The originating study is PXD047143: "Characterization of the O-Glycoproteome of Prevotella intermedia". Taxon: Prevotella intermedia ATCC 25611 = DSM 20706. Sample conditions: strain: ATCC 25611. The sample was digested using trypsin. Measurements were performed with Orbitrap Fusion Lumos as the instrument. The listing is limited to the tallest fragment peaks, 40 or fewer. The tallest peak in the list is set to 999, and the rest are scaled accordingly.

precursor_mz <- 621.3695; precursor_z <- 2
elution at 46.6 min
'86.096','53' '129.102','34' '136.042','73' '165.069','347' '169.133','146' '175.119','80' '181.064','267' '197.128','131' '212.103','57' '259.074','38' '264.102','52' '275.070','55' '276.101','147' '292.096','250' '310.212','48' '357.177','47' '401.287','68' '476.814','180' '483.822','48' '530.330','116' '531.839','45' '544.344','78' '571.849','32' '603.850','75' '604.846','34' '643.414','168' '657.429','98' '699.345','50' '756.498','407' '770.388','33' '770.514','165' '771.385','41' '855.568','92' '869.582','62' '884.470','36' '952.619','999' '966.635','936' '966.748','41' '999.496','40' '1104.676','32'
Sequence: M(ox)QPVLLE(me)IIR, probability 0.75 / something unlisted, probability 0.25
Measured neutral mass: 1240.724 Da
Fragment matches:
'86.096','53' [immonium L/I] '129.102','34' [unknown] '136.042','73' [unknown] '165.069','347' [unknown] '169.133','146' [unknown] '175.119','80' [y1+] '181.064','267' [unknown] '197.128','131' [unknown] '212.103','57' [b2-CH4SO+] '259.074','38' [b2-NH3+] '264.102','52' [unknown] '275.070','55' [unknown] '276.101','147' [b2+] '292.096','250' [unknown] '310.212','48' [int(PVL)] '357.177','47' [unknown] '401.287','68' [y3+] '476.814','180' [unknown] '483.822','48' [y8++] '530.330','116' [unknown] '531.839','45' [unknown] '544.344','78' [y4+] '571.849','32' [unknown] '603.850','75' [unknown] '604.846','34' [unknown] '643.414','168' [unknown] '657.429','98' [y5+] '699.345','50' [unknown] '756.498','407' [unknown] '770.388','33' [unknown] '770.514','165' [y6+] '771.385','41' [unknown] '855.568','92' [unknown] '869.582','62' [y7+] '884.470','36' [unknown] '952.619','999' [unknown] '966.635','936' [y8+] '966.748','41' [unknown] '999.496','40' [unknown] '1104.676','32' [unknown]